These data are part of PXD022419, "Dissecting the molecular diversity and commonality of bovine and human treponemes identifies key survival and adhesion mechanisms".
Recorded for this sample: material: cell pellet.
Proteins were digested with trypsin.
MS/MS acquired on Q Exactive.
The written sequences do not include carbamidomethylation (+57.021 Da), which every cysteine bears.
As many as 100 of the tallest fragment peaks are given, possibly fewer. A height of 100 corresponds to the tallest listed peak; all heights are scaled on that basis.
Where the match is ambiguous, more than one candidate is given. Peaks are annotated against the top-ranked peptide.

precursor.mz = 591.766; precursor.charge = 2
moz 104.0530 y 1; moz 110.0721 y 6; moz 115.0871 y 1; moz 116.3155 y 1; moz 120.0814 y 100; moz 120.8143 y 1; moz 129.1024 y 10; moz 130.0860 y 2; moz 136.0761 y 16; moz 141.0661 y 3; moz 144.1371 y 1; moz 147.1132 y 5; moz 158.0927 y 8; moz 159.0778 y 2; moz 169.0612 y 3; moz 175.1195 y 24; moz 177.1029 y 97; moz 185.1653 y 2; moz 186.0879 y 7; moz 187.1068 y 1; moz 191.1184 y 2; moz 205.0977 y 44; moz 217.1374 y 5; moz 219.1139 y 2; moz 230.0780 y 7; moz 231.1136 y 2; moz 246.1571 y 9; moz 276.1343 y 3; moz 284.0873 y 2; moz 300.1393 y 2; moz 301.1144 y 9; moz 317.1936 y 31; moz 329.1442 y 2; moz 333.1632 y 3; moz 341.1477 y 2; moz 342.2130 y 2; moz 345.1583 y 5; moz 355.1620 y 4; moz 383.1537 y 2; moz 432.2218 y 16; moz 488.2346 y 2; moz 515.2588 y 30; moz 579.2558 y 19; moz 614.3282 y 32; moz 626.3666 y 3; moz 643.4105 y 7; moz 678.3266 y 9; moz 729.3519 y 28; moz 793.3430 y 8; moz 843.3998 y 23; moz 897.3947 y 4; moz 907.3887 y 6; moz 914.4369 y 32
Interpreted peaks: {"y1 +R": 175.12, "y2 +A": 246.16, "y3 +A": 317.19, "y4 +D": 432.22, "y5 +M[Oxidation]": 579.26, "y6 +V": 678.33, "y7 +D": 793.34, "y8 +N": 907.39, "b2 +GF": 205.10, "b3 +A": 276.13, "y1-17": 158.09, "y5-64": 515.26, "y6-64": 614.33, "y7-64": 729.35, "y8-64": 843.40, "y9-64": 914.44, "a2": 177.10, "int AN": 186.09, "int FA-28": 191.12, "int FA": 219.11, "int ND": 230.08, "int AND": 301.11, "int NDV": 329.14, "imm. M": 104.05, "imm. F": 120.08}
Match: GFANDVM[Oxidation]DAAR
Confidence: 99%
Modified residues: oxidation on M7 | Intensity explained: 84% | Bonds covered: 9 of 10 | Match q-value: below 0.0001 | Stretches of unproven order: G1-F2